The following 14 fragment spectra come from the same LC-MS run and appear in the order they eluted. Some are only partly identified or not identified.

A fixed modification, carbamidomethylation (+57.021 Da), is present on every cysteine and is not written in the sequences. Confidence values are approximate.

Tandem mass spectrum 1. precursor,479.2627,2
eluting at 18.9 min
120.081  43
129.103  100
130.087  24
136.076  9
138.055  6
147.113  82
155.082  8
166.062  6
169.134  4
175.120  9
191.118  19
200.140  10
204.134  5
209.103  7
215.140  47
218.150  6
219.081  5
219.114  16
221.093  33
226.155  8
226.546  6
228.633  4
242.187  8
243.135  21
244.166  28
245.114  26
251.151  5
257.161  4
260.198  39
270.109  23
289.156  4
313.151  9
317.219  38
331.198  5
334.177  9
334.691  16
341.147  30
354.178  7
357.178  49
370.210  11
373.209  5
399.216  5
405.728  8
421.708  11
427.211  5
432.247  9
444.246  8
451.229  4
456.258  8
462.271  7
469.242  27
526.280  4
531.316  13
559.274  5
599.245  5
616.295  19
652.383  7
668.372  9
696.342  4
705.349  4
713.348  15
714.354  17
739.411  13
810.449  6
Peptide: FAAHVTSPK
Match confidence: 0.99
Backbone bonds with an ion: 8 of 8
Protein's organism: Fervidobacterium pennivorans
Interpreted peaks:
imm. F	120.081
y1-H2O	129.103
y1-NH3	130.087
y1	147.113
a2	191.118
b2	219.114
y2-H2O	226.155
y2	244.166
y3	331.198
y6++	334.691
y7++	370.210
a4	399.216
y8++	405.728
b4	427.211
y4	432.247
b5	526.280
y5	531.316
y6	668.372
b7-H2O	696.342
b7	714.354
y7	739.411
y8	810.449

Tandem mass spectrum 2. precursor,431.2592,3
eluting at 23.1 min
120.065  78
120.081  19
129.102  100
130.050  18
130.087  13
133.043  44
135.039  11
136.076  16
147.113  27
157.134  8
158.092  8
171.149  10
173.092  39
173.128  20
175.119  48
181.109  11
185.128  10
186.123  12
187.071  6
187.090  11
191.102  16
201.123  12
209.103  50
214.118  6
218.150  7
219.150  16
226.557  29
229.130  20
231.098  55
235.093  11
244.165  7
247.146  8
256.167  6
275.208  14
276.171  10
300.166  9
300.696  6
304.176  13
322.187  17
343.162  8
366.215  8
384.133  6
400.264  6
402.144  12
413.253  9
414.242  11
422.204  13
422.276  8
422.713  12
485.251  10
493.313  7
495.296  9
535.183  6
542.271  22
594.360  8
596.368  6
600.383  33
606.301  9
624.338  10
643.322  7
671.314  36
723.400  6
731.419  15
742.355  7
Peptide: LKEVVVEYGKK
Match confidence: 0.90
Backbone bonds with an ion: 5 of 10
Protein's organism: Fervidobacterium pennivorans
Interpreted peaks:
y1-H2O	129.102
y1-NH3	130.087
imm. Y	136.076
y1	147.113
y2	275.208
y4	495.296
y5	624.338
y6	723.400

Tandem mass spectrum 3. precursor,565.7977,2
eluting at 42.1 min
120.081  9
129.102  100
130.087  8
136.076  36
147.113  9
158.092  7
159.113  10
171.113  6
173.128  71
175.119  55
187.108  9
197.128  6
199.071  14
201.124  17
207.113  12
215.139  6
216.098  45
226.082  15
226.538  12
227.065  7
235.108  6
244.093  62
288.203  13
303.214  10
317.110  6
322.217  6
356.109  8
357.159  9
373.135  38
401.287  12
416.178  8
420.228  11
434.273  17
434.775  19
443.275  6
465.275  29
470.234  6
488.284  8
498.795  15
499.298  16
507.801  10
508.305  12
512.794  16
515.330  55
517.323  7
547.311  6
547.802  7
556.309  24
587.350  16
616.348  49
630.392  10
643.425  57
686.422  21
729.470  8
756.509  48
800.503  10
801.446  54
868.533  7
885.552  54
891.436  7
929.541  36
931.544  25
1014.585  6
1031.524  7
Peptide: VSDNVPVCLK
Match confidence: 0.90
Backbone bonds with an ion: 6 of 9
Protein's organism: Fervidobacterium pennivorans
Interpreted peaks:
y1-H2O	129.102
y1-NH3	130.087
y1	147.113
a2	159.113
b2	187.108
b4	416.178
y3	420.228
y5	616.348
y9	1031.524
Probable second peptide in the scan: TVKDVVEAIR (2+, m/z 565.33): y1 175.119, b2 201.124, y2 288.203, y4 488.284, y5 587.350, y6 686.422, y7 801.446, y8 929.541

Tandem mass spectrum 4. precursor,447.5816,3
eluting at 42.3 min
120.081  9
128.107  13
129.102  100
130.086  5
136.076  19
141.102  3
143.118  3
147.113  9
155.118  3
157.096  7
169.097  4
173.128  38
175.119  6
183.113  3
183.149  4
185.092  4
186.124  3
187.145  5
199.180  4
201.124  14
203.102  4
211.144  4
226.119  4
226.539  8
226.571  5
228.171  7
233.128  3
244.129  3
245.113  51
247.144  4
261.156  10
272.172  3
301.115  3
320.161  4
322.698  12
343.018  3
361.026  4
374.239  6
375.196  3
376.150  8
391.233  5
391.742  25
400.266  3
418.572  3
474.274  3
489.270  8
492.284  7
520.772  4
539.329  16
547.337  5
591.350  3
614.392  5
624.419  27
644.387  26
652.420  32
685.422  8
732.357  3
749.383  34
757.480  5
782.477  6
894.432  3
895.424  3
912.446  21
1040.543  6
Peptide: SPNGEVLPFKPR
Match confidence: 0.90
Backbone bonds with an ion: 7 of 11
Protein's organism: Fervidobacterium pennivorans
Interpreted peaks:
imm. F	120.081
a2	157.096
y1	175.119
b2	185.092
y2	272.172
y5++	322.698
y3	400.266
y11+++	418.572
y4	547.337
y5	644.387
Probable second peptide in the scan: VTVKYPYDLNK (3+, m/z 447.25): y1 147.113, b2 201.124, y2 261.156, y3 374.239, y4 489.270, b5 591.350, y6 749.383, y7 912.446, y8 1040.543

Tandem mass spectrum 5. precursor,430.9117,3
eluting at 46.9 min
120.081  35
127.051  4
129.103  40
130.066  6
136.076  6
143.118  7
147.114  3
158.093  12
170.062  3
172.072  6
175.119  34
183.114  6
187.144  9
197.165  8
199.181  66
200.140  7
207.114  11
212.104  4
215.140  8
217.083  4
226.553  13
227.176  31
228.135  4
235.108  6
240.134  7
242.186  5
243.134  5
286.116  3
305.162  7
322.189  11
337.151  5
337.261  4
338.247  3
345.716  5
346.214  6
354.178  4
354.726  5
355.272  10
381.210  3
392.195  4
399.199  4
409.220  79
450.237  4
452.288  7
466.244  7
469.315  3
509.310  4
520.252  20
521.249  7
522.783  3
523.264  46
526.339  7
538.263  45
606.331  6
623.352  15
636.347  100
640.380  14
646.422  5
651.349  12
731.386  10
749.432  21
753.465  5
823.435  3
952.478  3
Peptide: KLLNGNLESFR
Match confidence: 0.99
Backbone bonds with an ion: 9 of 10
Protein's organism: Fervidobacterium pennivorans
Interpreted peaks:
imm. F	120.081
y1-NH3	158.093
y1	175.119
b2	242.186
int. NGN	286.116
y2-NH3	305.162
y2	322.189
b3-H2O	337.261
b3-NH3	338.247
b3	355.272
y3-NH3	392.195
int. LNGN	399.199
y3	409.220
b4-NH3	452.288
b4	469.315
b5-NH3	509.310
y4-H2O	520.252
b5	526.339
y4	538.263
b6-NH3	623.352
b6	640.380
y5	651.349
b7	753.465

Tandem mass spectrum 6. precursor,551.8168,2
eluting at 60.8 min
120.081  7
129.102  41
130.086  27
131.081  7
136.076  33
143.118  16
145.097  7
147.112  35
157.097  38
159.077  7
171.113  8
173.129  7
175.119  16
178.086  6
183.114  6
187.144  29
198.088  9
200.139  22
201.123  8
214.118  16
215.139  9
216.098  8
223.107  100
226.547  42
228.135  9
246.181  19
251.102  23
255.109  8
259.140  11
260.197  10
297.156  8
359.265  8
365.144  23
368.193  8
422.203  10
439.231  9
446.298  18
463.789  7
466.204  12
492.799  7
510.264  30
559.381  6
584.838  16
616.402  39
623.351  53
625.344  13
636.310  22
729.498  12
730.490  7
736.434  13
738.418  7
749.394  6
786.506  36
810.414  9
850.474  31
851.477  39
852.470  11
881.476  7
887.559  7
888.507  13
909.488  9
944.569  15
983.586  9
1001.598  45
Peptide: TITVLWQNK
Match confidence: 0.75
Interpreted peaks:
y1-H2O	129.102
y1-NH3	130.086
y1	147.112
a2	187.144
b2	215.139
y7	888.507
y8-H2O	983.586
Probable second peptide in the scan: VGGTGLGLSIVK (2+, m/z 550.84): b2 157.097, b3 214.118, y2 246.181, y3 359.265, y4 446.298, y5 559.381, y6 616.402, y8 786.506, y9 887.559, y11 1001.598

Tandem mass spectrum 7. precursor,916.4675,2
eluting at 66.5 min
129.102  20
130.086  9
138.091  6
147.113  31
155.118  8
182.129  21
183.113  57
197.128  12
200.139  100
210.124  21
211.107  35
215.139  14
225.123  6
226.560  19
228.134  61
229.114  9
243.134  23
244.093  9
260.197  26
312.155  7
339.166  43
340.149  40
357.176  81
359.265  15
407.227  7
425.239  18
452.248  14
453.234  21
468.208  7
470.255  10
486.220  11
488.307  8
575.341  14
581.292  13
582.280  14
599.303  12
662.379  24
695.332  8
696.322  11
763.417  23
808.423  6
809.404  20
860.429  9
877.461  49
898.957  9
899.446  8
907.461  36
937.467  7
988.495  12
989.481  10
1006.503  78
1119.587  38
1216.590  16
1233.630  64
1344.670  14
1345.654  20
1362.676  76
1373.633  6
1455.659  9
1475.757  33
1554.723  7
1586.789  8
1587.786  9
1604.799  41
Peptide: QVEIENLENTSSEVIK
Match confidence: 0.99
Backbone bonds with an ion: 13 of 15
Protein's organism: Fervidobacterium pennivorans
Interpreted peaks:
y1-H2O	129.102
y1-NH3	130.086
y1	147.113
a2	200.139
b2-H2O	210.124
b2-NH3	211.107
int. EI-CO	215.139
int. EI-H2O	225.123
b2	228.134
int. EI	243.134
int. EN	244.093
y2	260.197
b3-H2O	339.166
b3-NH3	340.149
b3	357.176
y3	359.265
b4-H2O	452.248
b4-NH3	453.234
int. EIEN	486.220
y4	488.307
y5	575.341
b5-H2O	581.292
b5-NH3	582.280
b5	599.303
b6-H2O	695.332
b6-NH3	696.322
y7	763.417
b7-H2O	808.423
b7-NH3	809.404
y8-NH3	860.429
y8	877.461
p-H2O++	907.461
b8-H2O	937.467
y9-H2O	988.495
y9-NH3	989.481
y9	1006.503
y10	1119.587
y11	1233.630
y12-H2O	1344.670
y12-NH3	1345.654
y12	1362.676
b13-H2O	1455.659
y13	1475.757
b14-H2O	1554.723
y14-H2O	1586.789
y14-NH3	1587.786
y14	1604.799

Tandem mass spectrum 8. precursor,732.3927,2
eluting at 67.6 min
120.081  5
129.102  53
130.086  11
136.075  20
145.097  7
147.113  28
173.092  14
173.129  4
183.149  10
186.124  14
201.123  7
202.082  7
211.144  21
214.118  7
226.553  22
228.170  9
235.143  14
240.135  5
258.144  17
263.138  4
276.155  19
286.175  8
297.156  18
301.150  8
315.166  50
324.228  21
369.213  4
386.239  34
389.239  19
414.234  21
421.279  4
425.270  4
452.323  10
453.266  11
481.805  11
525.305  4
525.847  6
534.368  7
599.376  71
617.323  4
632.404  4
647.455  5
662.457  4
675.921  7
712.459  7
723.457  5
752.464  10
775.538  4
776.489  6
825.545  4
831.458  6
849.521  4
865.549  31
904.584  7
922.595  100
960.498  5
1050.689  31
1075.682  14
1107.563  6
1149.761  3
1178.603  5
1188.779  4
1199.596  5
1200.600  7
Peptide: TALAFETIEQVNK
Match confidence: 0.90
Backbone bonds with an ion: 7 of 12
Protein's organism: Fervidobacterium pennivorans
Interpreted peaks:
imm. F	120.081
y1-H2O	129.102
y1-NH3	130.086
a2	145.097
y1	147.113
b2	173.092
b3	286.175
y5	617.323
y7	831.458
y8	960.498
y9	1107.563
y10	1178.603

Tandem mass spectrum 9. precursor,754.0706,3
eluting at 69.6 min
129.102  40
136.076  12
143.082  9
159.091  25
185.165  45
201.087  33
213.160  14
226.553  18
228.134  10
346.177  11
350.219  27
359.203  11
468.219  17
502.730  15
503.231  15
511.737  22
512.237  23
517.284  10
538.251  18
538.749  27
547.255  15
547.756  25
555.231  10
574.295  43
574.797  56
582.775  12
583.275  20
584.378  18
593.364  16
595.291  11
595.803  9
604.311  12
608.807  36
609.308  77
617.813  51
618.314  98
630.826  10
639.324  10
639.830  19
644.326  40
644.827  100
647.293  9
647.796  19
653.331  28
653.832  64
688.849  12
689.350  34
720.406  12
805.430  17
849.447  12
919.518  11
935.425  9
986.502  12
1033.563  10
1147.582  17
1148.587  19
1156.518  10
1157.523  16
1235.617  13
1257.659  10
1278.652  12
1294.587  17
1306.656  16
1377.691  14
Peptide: KIYIQDELGTIHEYVVPSR
Match confidence: 0.90
Backbone bonds with an ion: 5 of 18
Protein's organism: Fervidobacterium pennivorans
Interpreted peaks:
imm. Y	136.076
y3	359.203
y6	720.406
y7	849.447
y8	986.502
y11	1257.659

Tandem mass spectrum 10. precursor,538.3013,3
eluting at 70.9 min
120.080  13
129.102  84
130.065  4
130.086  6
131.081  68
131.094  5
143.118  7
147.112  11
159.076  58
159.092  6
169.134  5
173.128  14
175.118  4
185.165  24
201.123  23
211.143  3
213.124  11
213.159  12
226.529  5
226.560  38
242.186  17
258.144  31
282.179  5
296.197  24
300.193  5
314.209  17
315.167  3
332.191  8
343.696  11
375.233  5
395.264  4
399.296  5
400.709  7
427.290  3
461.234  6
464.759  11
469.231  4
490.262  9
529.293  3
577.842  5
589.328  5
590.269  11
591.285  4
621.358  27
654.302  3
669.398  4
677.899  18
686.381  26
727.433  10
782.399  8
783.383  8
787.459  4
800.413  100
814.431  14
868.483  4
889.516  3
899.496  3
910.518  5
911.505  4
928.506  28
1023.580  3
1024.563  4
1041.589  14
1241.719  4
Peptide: KGEISLGEIPVDLSR
Match confidence: 0.98
Backbone bonds with an ion: 9 of 14
Protein's organism: Fervidobacterium pennivorans
Interpreted peaks:
y1	175.118
b5++	258.144
b3	315.167
y6++	343.696
y3	375.233
y8++	464.759
y4	490.262
y5	589.328
y6	686.381
b8	814.431
y8	928.506
b10	1024.563
Probable second peptide in the scan: SAVLSLLKPIEENAK (3+, m/z 537.98): y1 147.112, b2 159.076, y3 332.191, y4 461.234, y7 800.413, y9 1041.589

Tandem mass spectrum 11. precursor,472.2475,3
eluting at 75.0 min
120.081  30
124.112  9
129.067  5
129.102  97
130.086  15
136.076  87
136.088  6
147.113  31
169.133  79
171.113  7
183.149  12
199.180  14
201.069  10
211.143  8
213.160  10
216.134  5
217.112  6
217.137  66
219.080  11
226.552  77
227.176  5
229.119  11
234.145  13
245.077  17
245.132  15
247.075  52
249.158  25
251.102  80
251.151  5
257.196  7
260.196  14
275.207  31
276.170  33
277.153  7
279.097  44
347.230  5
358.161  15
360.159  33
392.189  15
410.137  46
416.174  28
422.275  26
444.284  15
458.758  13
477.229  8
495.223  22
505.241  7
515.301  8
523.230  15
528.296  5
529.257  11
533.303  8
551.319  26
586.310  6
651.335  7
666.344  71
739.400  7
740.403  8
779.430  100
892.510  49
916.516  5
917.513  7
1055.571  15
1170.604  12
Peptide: IMDYIIDEFKK
Match confidence: 0.99
Backbone bonds with an ion: 10 of 10
Protein's organism: Fervidobacterium pennivorans
Interpreted peaks:
imm. F	120.081
y1-H2O	129.102
y1-NH3	130.086
imm. Y	136.076
y1	147.113
int. II-CO	199.180
a2	217.137
int. MD-CO	219.080
int. II	227.176
int. ID	229.119
int. DE	245.077
b2	245.132
int. MD	247.075
int. YI-CO	249.158
int. DY-CO	251.102
y2-H2O	257.196
y2	275.207
int. FK	276.170
int. YI	277.153
int. DY	279.097
int. IDE	358.161
b3	360.159
int. MDY	410.137
y3	422.275
a4	495.223
b4	523.230
y8++	528.296
y4-H2O	533.303
y4	551.319
y10++	651.335
y5	666.344
y6	779.430
y7	892.510
y8	1055.571
y9	1170.604

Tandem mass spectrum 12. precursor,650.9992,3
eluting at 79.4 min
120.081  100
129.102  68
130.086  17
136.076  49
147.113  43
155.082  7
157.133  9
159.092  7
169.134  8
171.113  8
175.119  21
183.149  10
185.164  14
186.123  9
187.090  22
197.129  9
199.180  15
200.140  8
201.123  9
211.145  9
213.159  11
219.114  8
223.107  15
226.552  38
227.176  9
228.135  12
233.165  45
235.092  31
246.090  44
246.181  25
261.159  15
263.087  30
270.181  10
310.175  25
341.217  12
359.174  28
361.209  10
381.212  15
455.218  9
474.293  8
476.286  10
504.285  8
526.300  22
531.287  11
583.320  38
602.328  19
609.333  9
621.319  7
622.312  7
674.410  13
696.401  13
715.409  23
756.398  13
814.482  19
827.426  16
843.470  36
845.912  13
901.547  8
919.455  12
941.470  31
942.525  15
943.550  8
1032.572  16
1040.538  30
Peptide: IFDDENGKMNLSLLDVK
Match confidence: 0.99
Backbone bonds with an ion: 8 of 16
Protein's organism: Fervidobacterium pennivorans
Interpreted peaks:
imm. F	120.081
y1-H2O	129.102
y1-NH3	130.086
y1	147.113
a2	233.165
y2	246.181
b2	261.159
y3	361.209
y4	474.293
y6	674.410
y15++	845.912
y16++	919.455
y9	1032.572
Probable second peptide in the scan: MNLVFLGPPGAGK (2+, m/z 650.86): b2 246.090, b3 359.174, y6 526.300, y7 583.320, y8 696.401, y9 843.470

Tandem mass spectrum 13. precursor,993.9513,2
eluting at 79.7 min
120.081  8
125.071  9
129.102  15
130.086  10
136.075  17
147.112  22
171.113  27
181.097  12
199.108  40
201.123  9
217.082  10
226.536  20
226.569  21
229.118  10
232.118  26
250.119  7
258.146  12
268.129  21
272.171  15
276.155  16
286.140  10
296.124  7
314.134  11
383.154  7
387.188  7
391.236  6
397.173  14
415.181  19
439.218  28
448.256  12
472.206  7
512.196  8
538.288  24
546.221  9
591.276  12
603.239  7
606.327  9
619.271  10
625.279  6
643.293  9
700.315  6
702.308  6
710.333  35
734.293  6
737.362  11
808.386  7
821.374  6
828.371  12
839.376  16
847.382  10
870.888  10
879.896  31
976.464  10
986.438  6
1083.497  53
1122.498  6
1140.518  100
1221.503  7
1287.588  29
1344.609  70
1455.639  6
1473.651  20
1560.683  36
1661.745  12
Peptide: IDPTSEGFGPFEGDVYEK
Match confidence: 0.99
Backbone bonds with an ion: 14 of 17
Protein's organism: Fervidobacterium pennivorans
Interpreted peaks:
imm. F	120.081
y1-H2O	129.102
y1-NH3	130.086
imm. Y	136.075
y1	147.112
int. PT-CO	171.113
int. PT-H2O	181.097
int. PT	199.108
a2	201.123
int. SE	217.082
b2	229.118
y2-H2O	258.146
int. PTS-H2O	268.129
y2	276.155
int. PTS	286.140
int. DPT-H2O	296.124
int. DPT	314.134
int. PTSE	415.181
y3	439.218
int. PTSEG	472.206
y4	538.288
int. PFEGD	546.221
int. PTSEGF	619.271
b6-H2O	625.279
b6	643.293
b7	700.315
y6	710.333
y7-H2O	821.374
y7	839.376
b8	847.382
y16-H2O++	870.888
y16++	879.896
y8	986.438
y9	1083.497
y10	1140.518
y11	1287.588
y12	1344.609
y13-H2O	1455.639
y13	1473.651
y14	1560.683

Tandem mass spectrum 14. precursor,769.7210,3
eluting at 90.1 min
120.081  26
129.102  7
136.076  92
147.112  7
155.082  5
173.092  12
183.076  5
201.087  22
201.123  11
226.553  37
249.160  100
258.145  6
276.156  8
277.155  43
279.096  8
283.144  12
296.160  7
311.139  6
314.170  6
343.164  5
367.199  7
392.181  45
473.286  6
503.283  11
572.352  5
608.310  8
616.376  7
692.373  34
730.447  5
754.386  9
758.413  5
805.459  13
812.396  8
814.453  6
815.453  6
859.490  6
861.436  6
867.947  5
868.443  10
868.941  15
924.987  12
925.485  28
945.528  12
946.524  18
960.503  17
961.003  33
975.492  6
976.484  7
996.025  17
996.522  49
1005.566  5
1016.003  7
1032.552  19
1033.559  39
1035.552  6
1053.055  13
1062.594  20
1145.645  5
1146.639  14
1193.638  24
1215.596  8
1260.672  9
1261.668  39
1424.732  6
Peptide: LYFYADNNIMGSILPYREK
Match confidence: 0.90
Backbone bonds with an ion: 8 of 18
Protein's organism: Fervidobacterium pennivorans
Interpreted peaks:
imm. F	120.081
y1-H2O	129.102
imm. Y	136.076
y1	147.112
a2	249.160
y2-H2O	258.145
y2	276.156
b2	277.155
y8++	503.283
y5	692.373
y6	805.459
y8	1005.566
y17++	1016.003
y9	1062.594
y10	1193.638
Probable second peptide in the scan: LYDLSSELLNIEK (2+, m/z 768.91): b3 392.181, y8 945.528, y9 1032.552, y10 1145.645, y11 1260.672, b11 1261.668

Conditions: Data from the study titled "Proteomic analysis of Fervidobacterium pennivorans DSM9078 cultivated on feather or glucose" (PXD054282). Material from Fervidobacterium pennivorans DSM 9078 was analysed. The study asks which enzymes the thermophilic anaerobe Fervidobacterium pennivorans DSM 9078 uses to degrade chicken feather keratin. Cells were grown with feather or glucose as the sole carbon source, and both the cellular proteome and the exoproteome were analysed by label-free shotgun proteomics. Conditions of this sample: strain: DSM 9078; genome: CP003260. Digestion was done with trypsin. Spectra were acquired on Orbitrap Exploris 480.